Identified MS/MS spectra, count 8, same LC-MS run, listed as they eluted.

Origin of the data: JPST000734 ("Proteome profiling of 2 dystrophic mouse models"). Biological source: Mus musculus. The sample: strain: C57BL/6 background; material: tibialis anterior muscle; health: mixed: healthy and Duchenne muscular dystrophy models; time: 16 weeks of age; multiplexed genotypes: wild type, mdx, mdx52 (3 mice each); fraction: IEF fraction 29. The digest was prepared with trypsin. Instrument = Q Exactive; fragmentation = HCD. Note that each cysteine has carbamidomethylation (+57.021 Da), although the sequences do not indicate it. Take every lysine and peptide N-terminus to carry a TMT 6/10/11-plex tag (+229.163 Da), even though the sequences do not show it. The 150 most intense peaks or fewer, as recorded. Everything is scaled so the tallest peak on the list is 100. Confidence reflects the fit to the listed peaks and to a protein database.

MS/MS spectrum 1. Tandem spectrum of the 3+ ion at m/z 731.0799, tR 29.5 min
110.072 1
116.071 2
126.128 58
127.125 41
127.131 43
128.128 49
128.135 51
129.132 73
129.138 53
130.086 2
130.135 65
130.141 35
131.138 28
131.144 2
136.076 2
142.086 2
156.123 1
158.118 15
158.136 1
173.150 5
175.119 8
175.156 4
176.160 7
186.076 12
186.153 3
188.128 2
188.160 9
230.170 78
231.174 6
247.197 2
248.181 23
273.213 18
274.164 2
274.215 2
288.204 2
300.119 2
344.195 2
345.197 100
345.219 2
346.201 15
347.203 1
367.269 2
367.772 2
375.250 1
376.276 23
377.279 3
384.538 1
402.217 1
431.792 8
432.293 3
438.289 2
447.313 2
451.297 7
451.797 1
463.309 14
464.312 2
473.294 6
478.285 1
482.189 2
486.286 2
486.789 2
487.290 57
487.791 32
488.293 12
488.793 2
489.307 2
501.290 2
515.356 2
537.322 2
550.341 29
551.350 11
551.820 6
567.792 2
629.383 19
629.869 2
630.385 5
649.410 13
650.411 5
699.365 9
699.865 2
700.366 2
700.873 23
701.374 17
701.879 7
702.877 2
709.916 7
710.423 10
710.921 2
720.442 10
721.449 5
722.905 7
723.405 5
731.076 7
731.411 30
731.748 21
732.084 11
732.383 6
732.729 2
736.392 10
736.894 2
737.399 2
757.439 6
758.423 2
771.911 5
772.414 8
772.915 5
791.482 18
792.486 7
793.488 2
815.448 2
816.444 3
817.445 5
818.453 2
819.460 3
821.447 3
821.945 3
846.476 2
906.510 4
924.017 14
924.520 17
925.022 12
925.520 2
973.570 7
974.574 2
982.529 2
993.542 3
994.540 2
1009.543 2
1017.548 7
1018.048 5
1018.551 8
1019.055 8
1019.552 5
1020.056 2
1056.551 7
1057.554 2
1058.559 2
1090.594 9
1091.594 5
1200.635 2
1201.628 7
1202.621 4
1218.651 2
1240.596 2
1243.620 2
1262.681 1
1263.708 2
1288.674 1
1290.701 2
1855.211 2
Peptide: N[Deamidated]GVKDQPSDAAVSSK - 0.99
Molecular formula: C85[13C]12H162N21[15N]3O32 | Calculated monoisotopic mass: 2190.2101 Da | Bond coverage: 13 of 14 | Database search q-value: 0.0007 | Species: Mus musculus
Marked peaks: 345.20 b1, 230.17 cleaved tag, 129.13 reporter ion, 130.14 reporter ion, 126.13 reporter ion, 487.29 b5(2+), 129.14 reporter ion, 128.14 reporter ion, 128.13 reporter ion, 127.13 reporter ion, 127.13 reporter ion, 130.14 reporter ion, 487.79 b5(2+) iso1, 550.34 y3, 131.14 reporter ion, 376.28 y1, 700.87 b9(2+), 629.38 internal GVKD, 791.48 y6, 701.37 b9(2+) iso1, 924.52 y14(2+) iso1, 346.20 b1 iso1, 924.02 y14(2+), 463.31 y2, 649.41 y4, 925.02 y14(2+) iso2, 488.29 b5(2+) iso2, 736.39 b10(2+), 720.44 y5, 1090.59 y9, 772.41 b11(2+) iso1, 792.49 y6 iso1, 701.88 b9(2+) iso2, 731.08 parent(3+), 1201.63 y10-NH3, 973.57 b5, 231.17 cleaved tag iso1, 473.29 a3, 772.92 b11(2+) iso2, 771.91 b11(2+), 721.45 y5 iso1, 630.39 internal GVKD iso1, 650.41 y4 iso1, 1091.59 y9 iso1, 906.51 y7, 377.28 y1 iso1, 821.95 b12(2+) iso1, 993.54 y8, 821.45 b12(2+), 925.52 y14(2+) iso3, 300.12 internal PSD, 488.79 b5(2+) iso3, 1218.65 y10, 464.31 y2 iso1, 736.89 b10(2+) iso1, 501.29 b3, 1200.64 y10-H2O, 974.57 b5 iso1, 994.54 y8 iso1, 131.14 reporter ion, 793.49 y6 iso2, 737.40 b10(2+) iso2, 347.20 b1 iso2, 402.22 b2, 478.29 b5-H2O(2+)

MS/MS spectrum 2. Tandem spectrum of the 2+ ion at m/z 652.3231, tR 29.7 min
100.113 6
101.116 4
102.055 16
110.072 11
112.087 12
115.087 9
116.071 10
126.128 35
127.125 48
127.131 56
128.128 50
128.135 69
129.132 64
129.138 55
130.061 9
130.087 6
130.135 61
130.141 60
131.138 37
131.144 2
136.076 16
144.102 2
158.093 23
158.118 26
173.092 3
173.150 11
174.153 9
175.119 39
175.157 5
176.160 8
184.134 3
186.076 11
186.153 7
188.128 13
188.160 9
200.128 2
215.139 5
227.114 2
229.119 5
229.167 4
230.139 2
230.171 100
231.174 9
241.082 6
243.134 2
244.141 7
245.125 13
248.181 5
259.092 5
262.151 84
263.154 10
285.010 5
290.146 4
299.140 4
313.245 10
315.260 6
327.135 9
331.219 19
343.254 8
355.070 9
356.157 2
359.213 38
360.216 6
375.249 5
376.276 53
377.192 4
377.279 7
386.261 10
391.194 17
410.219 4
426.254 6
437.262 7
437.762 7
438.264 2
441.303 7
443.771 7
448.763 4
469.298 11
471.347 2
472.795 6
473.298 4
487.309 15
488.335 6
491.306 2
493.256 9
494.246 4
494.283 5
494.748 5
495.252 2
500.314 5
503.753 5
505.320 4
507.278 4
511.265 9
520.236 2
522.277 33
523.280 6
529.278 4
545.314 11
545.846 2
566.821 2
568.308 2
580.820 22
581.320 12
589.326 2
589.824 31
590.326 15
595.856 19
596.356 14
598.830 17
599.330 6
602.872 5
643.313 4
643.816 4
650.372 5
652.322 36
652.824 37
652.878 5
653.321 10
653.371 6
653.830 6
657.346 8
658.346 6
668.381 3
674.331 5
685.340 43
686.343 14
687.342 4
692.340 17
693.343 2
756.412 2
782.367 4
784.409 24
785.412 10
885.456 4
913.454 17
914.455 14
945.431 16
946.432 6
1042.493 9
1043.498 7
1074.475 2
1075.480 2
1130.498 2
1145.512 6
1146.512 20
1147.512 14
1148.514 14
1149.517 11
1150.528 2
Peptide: EYYVEESR - 0.99
Molecular formula: C55[13C]4H87N12[15N]O20 | Calculated monoisotopic mass: 1302.6295 Da | Bond coverage: 7 of 7 | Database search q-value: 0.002 | Species: Mus musculus
Marked peaks: 230.17 cleaved tag, 262.15 y2, 128.14 reporter ion, 129.13 reporter ion, 130.14 reporter ion, 130.14 reporter ion, 127.13 reporter ion, 129.14 reporter ion, 128.13 reporter ion, 127.13 reporter ion, 685.34 b3, 175.12 y1, 359.21 b1, 131.14 reporter ion, 652.82 parent(2+) iso1, 652.32 parent(2+), 126.13 reporter ion, 522.28 b2, 784.41 b4, 158.09 y1-NH3, 331.22 a1, 913.45 b5, 391.19 y3, 102.06 E immonium, 136.08 Y immonium, 945.43 y7, 686.34 b3 iso1, 914.46 b5 iso1, 245.13 y2-NH3, 112.09 R-NH3 immonium, 653.32 parent(2+) iso2, 263.15 y2 iso1, 785.41 b4 iso1, 231.17 cleaved tag iso1, 1042.49 b6, 657.35 a3, 244.14 y2-H2O, 1043.50 b6 iso1, 946.43 y7 iso1, 523.28 b2 iso1, 360.22 b1 iso1, 658.35 a3 iso1, 494.28 a2, 885.46 a5, 782.37 y6, 643.31 parent-H2O(2+), 643.82 parent-H2O(2+) iso1, 687.34 b3 iso2, 756.41 a4, 520.24 y4, 131.14 reporter ion

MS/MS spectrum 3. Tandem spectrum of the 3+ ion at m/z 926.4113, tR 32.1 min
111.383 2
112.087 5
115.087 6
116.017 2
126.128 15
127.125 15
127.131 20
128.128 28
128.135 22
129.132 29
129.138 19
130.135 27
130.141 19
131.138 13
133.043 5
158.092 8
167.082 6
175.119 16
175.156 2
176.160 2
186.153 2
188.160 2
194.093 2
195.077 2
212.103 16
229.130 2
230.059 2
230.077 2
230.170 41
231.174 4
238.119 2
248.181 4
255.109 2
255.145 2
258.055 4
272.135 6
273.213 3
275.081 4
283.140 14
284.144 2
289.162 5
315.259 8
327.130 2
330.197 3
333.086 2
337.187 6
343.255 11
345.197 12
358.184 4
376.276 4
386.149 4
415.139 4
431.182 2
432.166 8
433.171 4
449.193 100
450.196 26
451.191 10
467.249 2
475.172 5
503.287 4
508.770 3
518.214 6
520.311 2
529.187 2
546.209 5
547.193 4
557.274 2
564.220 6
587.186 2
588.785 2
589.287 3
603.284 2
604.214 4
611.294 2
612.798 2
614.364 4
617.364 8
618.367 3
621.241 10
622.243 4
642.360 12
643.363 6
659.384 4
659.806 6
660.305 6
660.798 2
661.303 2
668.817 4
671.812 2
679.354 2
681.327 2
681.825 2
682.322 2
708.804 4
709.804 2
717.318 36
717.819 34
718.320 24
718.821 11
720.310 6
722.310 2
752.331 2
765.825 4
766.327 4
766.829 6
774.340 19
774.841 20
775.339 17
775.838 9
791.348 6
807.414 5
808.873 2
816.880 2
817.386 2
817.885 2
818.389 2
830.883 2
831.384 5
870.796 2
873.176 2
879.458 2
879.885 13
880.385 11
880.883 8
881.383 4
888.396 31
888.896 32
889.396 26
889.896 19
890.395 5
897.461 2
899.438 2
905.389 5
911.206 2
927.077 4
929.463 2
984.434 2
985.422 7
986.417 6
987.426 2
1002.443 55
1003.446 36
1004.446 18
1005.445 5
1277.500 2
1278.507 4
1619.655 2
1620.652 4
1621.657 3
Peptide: LCRPCQCNDNIDPNAVGN[Deamidated]CNR - 0.99
Molecular formula: C105[13C]4H178N37[15N]O39S4 | Calculated monoisotopic mass: 2776.2101 Da | Bond coverage: 16 of 20 | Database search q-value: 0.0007 | Species: Mus musculus
Marked peaks: 449.19 y3, 1002.44 y9, 230.17 cleaved tag, 717.32 b9(2+), 1003.45 y9 iso1, 717.82 b9(2+) iso1, 888.90 b12(2+) iso1, 888.40 b12(2+), 129.13 reporter ion, 128.13 reporter ion, 130.14 reporter ion, 889.40 b12(2+) iso2, 450.20 y3 iso1, 718.32 b9(2+) iso2, 128.14 reporter ion, 127.13 reporter ion, 774.84 b10(2+) iso1, 889.90 b12(2+) iso3, 129.14 reporter ion, 774.34 b10(2+), 130.14 reporter ion, 1004.45 y9 iso2, 775.34 b10(2+) iso2, 175.12 y1, 212.10 internal PN, 127.13 reporter ion, 126.13 reporter ion, 283.14 internal PNA, 131.14 reporter ion, 879.89 b12-NH3(2+), 642.36 b3-NH3, 343.26 b1, 880.39 b12-NH3(2+) iso1, 718.82 b9(2+) iso3, 621.24 y5, 775.84 b10(2+) iso3, 432.17 y3-NH3, 158.09 y1-NH3, 880.88 b12-NH3(2+) iso2, 315.26 a1, 985.42 y9-NH3, 659.81 b8(2+), 660.31 b8(2+) iso1, 720.31 y6, 272.14 y2-NH3, 986.42 y9-NH3 iso1, 643.36 b3-NH3 iso1, 564.22 y4, 766.83 b10-NH3(2+) iso2, 791.35 y7, 1005.45 y9 iso3, 133.04 C(cam) immonium, 112.09 R-NH3 immonium, 905.39 y8, 546.21 y4-H2O, 289.16 y2, 881.38 b12-NH3(2+) iso3, 622.24 y5 iso1, 659.38 b3, 547.19 y4-NH3, 765.83 b10-NH3(2+), 275.08 internal CN, 604.21 y5-NH3, 708.80 b9-NH3(2+), 433.17 y3-NH3 iso1, 766.33 b10-NH3(2+) iso1, 231.17 cleaved tag iso1, 386.15 internal PCQ, 503.29 b2, 330.20 b3(2+), 327.13 internal DPN, 230.08 internal ND, 899.44 b5-NH3, 333.09 internal GN[Deamidated]C, 830.88 b11(2+), 284.14 internal PNA iso1, 987.43 y9-NH3 iso2, 431.18 y3-H2O

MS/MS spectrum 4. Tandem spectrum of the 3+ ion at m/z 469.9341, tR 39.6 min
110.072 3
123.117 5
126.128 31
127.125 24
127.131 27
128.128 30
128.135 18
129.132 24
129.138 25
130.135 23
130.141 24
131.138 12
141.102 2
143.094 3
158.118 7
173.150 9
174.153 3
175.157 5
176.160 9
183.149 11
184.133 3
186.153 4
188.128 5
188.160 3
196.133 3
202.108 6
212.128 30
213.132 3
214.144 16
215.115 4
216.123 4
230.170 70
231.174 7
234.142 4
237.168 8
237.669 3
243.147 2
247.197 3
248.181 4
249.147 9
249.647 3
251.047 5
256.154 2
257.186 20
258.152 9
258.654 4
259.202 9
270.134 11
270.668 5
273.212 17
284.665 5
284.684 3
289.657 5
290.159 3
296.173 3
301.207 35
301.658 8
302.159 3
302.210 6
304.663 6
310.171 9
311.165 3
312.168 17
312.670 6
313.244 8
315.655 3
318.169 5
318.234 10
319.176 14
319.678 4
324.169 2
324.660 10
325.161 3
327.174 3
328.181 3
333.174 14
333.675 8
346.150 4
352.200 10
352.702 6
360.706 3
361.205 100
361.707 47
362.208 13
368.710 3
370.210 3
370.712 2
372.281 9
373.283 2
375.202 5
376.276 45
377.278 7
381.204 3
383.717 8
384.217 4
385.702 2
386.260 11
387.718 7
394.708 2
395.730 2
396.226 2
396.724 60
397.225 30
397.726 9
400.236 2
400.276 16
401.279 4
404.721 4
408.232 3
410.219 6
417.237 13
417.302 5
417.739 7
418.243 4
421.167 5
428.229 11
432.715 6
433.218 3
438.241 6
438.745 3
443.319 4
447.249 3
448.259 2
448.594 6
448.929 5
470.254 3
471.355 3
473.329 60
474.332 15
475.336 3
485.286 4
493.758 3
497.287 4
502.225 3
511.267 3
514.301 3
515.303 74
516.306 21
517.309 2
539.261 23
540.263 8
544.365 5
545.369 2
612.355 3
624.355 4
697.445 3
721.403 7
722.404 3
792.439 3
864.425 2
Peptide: AVDPIDAPK with an aluminium ion in place of three protons (+23.958 Da); the site is not settled - 0.90
Species: Mus musculus
Marked peaks: 515.30 b3, 230.17 cleaved tag, 473.33 y2, 376.28 y1, 301.21 b1, 126.13 reporter ion, 128.13 reporter ion, 127.13 reporter ion, 129.14 reporter ion, 127.13 reporter ion, 130.14 reporter ion, 129.13 reporter ion, 130.14 reporter ion, 516.31 b3 iso1, 128.14 reporter ion, 273.21 a1, 400.28 b2, 474.33 y2 iso1, 333.17 y4-H2O(2+), 131.14 reporter ion, 372.28 a2, 333.68 y4-H2O(2+) iso1, 237.17 y2(2+), 231.17 cleaved tag iso1, 377.28 y1 iso1, 302.21 b1 iso1, 438.24 y6-H2O(2+), 544.37 y3, 421.17 internal PID[Cation:Al]A, 401.28 b2 iso1, 497.29 b3-H2O, 612.36 b4, 438.75 y6-H2O(2+) iso1, 447.25 y6(2+), 475.34 y2 iso2, 237.67 y2(2+) iso1, 517.31 b3 iso2, 545.37 y3 iso1, 864.43 b6, 373.28 a2 iso1

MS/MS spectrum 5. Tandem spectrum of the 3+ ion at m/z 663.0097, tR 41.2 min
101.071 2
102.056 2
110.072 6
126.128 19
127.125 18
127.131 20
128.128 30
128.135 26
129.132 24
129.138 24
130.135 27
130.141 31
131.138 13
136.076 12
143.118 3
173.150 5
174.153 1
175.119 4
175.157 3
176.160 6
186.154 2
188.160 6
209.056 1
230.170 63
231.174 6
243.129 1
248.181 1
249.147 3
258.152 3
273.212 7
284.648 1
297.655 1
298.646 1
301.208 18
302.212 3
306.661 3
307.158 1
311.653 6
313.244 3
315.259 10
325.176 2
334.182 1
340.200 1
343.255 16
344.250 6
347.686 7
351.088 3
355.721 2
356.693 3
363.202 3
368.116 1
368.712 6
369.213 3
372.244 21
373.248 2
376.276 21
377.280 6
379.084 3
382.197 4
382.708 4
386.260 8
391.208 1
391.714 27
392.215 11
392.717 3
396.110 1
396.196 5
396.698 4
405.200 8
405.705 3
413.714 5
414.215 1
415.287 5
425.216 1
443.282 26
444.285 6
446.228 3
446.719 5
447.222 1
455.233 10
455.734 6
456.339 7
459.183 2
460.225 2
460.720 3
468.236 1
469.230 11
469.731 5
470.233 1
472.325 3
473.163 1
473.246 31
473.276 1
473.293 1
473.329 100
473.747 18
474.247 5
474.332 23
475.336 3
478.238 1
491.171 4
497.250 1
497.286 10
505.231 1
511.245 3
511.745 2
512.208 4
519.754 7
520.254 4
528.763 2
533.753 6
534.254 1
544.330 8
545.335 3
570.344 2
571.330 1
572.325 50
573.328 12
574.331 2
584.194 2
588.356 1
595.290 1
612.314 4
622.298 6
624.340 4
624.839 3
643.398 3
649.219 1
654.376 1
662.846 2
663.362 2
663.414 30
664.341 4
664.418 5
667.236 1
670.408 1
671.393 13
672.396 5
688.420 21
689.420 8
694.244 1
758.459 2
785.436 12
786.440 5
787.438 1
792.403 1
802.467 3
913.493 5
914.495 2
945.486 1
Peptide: AAAEVNQEYGLDPK with an aluminium ion in place of three protons (+23.958 Da) (unlocalised) - 0.90
Species: Mus musculus
Marked peaks: 473.33 y2, 230.17 cleaved tag, 572.33 b4, 130.14 reporter ion, 473.25 y6(2+), 128.13 reporter ion, 130.14 reporter ion, 391.71 y5(2+), 128.14 reporter ion, 443.28 b3, 129.13 reporter ion, 129.14 reporter ion, 474.33 y2 iso1, 372.24 b2, 376.28 y1, 127.13 reporter ion, 126.13 reporter ion, 301.21 b1, 127.13 reporter ion, 131.14 reporter ion, 671.39 b5, 785.44 b6, 573.33 b4 iso1, 136.08 Y immonium, 392.22 y5(2+) iso1, 544.33 a4, 273.21 a1, 231.17 cleaved tag iso1, 444.29 b3 iso1, 344.25 a2, 377.28 y1 iso1, 786.44 b6 iso1, 672.40 b5 iso1, 415.29 a3, 913.49 b7, 382.71 y5-H2O(2+), 612.31 y3, 643.40 a5, 302.21 b1 iso1, 363.20 y4(2+), 475.34 y2 iso2, 306.66 y3(2+), 392.72 y5(2+) iso2, 545.34 a4 iso1, 574.33 b4 iso2, 373.25 b2 iso1, 914.50 b7 iso1, 102.06 E immonium, 528.76 y7-H2O(2+), 101.07 Q immonium, 595.29 y3-NH3, 297.66 y3-H2O(2+), 473.16 internal YGLD[Cation:Al], 945.49 y6, 787.44 b6 iso2

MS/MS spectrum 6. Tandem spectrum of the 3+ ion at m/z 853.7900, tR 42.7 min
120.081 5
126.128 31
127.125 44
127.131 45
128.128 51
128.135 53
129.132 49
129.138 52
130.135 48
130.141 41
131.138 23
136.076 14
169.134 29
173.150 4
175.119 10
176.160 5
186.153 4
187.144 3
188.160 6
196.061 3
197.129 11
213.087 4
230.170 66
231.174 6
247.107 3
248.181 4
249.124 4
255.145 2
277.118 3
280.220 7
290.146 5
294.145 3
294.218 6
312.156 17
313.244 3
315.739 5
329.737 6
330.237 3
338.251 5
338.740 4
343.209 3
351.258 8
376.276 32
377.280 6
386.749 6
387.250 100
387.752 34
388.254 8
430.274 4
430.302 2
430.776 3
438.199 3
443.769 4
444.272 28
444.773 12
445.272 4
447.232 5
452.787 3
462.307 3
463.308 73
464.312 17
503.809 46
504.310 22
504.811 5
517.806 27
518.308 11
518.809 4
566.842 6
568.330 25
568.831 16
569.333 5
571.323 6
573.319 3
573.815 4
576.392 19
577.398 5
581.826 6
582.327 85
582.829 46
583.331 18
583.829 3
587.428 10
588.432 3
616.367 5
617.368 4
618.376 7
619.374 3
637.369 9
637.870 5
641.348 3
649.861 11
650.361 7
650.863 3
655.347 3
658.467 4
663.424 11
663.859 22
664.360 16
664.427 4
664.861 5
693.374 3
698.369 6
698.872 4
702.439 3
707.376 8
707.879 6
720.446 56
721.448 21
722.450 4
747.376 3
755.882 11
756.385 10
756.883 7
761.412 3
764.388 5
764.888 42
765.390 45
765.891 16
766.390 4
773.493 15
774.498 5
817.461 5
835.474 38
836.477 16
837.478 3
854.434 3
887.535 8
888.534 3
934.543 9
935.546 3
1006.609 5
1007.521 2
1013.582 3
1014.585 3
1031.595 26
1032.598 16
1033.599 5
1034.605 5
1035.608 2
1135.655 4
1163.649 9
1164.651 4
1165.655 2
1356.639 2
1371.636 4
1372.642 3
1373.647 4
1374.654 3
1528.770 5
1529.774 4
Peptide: KADNFEYSDPVDGSISK - 0.99
Molecular formula: C105[13C]12H182N23[15N]3O37 | Calculated monoisotopic mass: 2558.3473 Da | Bond coverage: 16 of 16 | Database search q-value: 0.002 | Species: Mus musculus
Marked peaks: 387.25 b3(2+), 582.33 b6(2+), 463.31 y2, 230.17 cleaved tag, 720.45 y5, 128.14 reporter ion, 129.14 reporter ion, 128.13 reporter ion, 129.13 reporter ion, 130.14 reporter ion, 582.83 b6(2+) iso1, 765.39 b9(2+) iso1, 127.13 reporter ion, 127.13 reporter ion, 764.89 b9(2+), 130.14 reporter ion, 835.47 y6, 387.75 b3(2+) iso1, 376.28 y1, 126.13 reporter ion, 169.13 internal PV-CO, 444.27 b4(2+), 517.81 b5(2+), 1031.60 y8, 131.14 reporter ion, 663.86 b7(2+), 721.45 y5 iso1, 576.39 y3, 583.33 b6(2+) iso2, 464.31 y2 iso1, 312.16 internal DPV, 664.36 b7(2+) iso1, 1032.60 y8 iso1, 836.48 y6 iso1, 765.89 b9(2+) iso2, 773.49 b3, 136.08 Y immonium, 444.77 b4(2+) iso1, 518.31 b5(2+) iso1, 197.13 internal PV, 663.42 y4, 755.88 b9-H2O(2+), 756.39 b9-H2O(2+) iso1, 587.43 b1, 1163.65 b6, 934.54 y7, 388.25 b3(2+) iso2, 887.54 b4, 707.38 b8(2+), 756.88 b9-H2O(2+) iso2, 698.37 b8-H2O(2+), 294.22 b1(2+), 329.74 b2(2+), 707.88 b8(2+) iso1, 231.17 cleaved tag iso1, 377.28 y1 iso1, 1034.61 b5, 577.40 y3 iso1, 1033.60 y8 iso2, 120.08 F immonium, 1006.61 a5, 664.86 b7(2+) iso2, 817.46 y6-H2O, 1528.77 b9, 774.50 b3 iso1, 1164.65 b6 iso1, 445.27 b4(2+) iso2, 573.82 y9(2+), 658.47 b2, 722.45 y5 iso2, 1529.77 b9 iso1, 1135.66 a6, 518.81 b5(2+) iso2, 698.87 b8-H2O(2+) iso1, 766.39 b9(2+) iso3, 664.43 y4 iso1, 249.12 internal FE-CO, 213.09 internal DP, 702.44 y5-H2O, 588.43 b1 iso1, 837.48 y6 iso2, 888.53 b4 iso1, 655.35 b7-NH3(2+), 583.83 b6(2+) iso3, 573.32 b6-H2O(2+), 1014.59 y8-H2O iso1, 935.55 y7 iso1, 1013.58 y8-H2O, 330.24 b2(2+) iso1, 277.12 internal FE, 1035.61 b5 iso1, 1165.66 b6 iso2

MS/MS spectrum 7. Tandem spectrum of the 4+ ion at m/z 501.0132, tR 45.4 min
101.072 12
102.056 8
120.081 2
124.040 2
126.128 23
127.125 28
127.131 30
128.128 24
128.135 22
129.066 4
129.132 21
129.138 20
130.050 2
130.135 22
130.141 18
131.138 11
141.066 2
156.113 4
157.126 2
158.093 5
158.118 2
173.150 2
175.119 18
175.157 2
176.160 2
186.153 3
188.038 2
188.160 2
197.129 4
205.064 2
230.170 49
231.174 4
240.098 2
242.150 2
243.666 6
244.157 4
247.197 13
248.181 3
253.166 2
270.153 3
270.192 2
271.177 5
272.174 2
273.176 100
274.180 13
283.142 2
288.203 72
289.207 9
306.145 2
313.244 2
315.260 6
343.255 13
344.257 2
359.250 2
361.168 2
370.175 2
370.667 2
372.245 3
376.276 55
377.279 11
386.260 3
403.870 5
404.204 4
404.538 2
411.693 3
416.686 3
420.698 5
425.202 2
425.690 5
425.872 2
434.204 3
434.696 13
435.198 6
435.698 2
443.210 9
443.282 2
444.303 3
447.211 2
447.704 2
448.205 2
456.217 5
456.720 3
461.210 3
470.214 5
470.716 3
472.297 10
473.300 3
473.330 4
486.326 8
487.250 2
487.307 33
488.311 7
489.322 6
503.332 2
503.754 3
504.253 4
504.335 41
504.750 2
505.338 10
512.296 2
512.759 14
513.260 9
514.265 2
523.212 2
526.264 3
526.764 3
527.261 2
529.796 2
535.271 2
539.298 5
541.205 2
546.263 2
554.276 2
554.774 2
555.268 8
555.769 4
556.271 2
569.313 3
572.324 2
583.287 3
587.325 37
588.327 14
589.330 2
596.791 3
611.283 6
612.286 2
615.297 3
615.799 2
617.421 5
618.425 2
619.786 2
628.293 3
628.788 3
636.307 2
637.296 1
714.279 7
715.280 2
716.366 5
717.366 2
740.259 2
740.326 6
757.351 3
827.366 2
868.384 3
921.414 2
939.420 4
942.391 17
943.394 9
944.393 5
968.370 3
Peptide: IEDEQALGM[Oxidation]QLQK + an aluminium ion in place of three protons (+23.958 Da) (site open) - 0.90
Marked peaks: 376.28 y1, 230.17 cleaved tag, 504.34 y2, 487.31 y2-NH3, 127.13 reporter ion, 127.13 reporter ion, 128.13 reporter ion, 126.13 reporter ion, 128.14 reporter ion, 130.14 reporter ion, 129.13 reporter ion, 129.14 reporter ion, 130.14 reporter ion, 343.26 b1, 101.07 Q immonium, 131.14 reporter ion, 377.28 y1 iso1, 505.34 y2 iso1, 472.30 b2, 486.33 y2-H2O, 102.06 E immonium, 488.31 y2-NH3 iso1, 611.28 b3, 315.26 a1, 740.33 b4, 617.42 y3, 244.16 y2-NH3(2+), 231.17 cleaved tag iso1, 939.42 b6, 583.29 a3, 868.38 b5, 473.30 b2 iso1, 444.30 a2, 612.29 b3 iso1, 344.26 b1 iso1, 921.41 b6-H2O, 242.15 internal ALG, 359.25 y1-NH3, 618.43 y3 iso1

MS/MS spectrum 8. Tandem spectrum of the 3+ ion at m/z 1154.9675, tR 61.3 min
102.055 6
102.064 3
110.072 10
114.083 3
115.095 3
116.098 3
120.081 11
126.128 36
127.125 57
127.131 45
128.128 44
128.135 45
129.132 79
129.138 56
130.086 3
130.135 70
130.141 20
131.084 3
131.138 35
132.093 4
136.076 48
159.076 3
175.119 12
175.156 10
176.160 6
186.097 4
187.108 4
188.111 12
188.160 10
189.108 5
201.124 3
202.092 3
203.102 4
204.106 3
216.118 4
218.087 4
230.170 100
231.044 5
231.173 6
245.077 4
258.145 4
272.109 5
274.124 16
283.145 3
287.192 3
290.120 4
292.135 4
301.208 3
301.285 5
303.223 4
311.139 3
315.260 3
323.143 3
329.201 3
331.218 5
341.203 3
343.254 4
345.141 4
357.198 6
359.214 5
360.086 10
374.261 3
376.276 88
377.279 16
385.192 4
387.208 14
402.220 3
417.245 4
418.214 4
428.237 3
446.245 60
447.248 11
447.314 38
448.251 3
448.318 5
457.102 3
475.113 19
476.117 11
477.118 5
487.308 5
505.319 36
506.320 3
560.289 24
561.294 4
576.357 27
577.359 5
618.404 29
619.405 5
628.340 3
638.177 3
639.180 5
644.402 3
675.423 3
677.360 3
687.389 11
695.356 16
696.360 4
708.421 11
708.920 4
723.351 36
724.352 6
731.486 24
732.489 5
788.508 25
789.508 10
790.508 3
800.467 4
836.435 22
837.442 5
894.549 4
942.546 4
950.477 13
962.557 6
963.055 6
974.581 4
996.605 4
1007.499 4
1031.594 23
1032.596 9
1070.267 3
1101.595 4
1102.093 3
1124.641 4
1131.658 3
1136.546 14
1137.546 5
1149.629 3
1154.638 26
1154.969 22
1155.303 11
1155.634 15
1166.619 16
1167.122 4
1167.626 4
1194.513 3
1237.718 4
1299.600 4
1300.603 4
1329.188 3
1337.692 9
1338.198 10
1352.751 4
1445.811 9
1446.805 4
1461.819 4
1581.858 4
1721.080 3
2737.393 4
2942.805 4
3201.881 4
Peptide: TDNYINGEYFATIIKEVGADLVEAK as its M+2 isotope - 0.99
Molecular formula: C149[13C]12H253N32[15N]3O48 | Calculated monoisotopic mass: 3459.8746 Da | Bond coverage: 17 of 24 | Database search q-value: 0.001 | Species: Mus musculus
Marked peaks: 230.17 cleaved tag, 376.28 y1, 129.13 reporter ion, 130.14 reporter ion, 446.25 b2, 127.13 reporter ion, 129.14 reporter ion, 136.08 Y immonium, 127.13 reporter ion, 128.14 reporter ion, 128.13 reporter ion, 447.31 y2, 723.35 b4, 126.13 reporter ion, 131.14 reporter ion, 576.36 y3, 788.51 y5, 560.29 b3, 1031.59 y8, 836.44 b5, 130.14 reporter ion, 695.36 a4, 377.28 y1 iso1, 1136.55 b8, 950.48 b6, 120.08 F immonium, 447.25 b2 iso1, 789.51 y5 iso1, 1032.60 y8 iso1, 102.06 E immonium, 231.17 cleaved tag iso1, 724.35 b4 iso1, 487.31 internal KE, 331.22 b1, 837.44 b5 iso1, 1137.55 b8 iso1, 448.32 y2 iso1, 577.36 y3 iso1, 696.36 a4 iso1, 1007.50 b7, 303.22 a1, 800.47 y11-NH3(2+), 1299.60 b9, 1300.60 b9 iso1, 974.58 y7, 1101.60 b15(2+), 561.29 b3 iso1, 1102.09 b15(2+) iso1, 311.14 internal YF, 675.42 y4, 448.25 b2 iso2, 790.51 y5 iso2, 283.15 internal YF-CO, 428.24 b2-H2O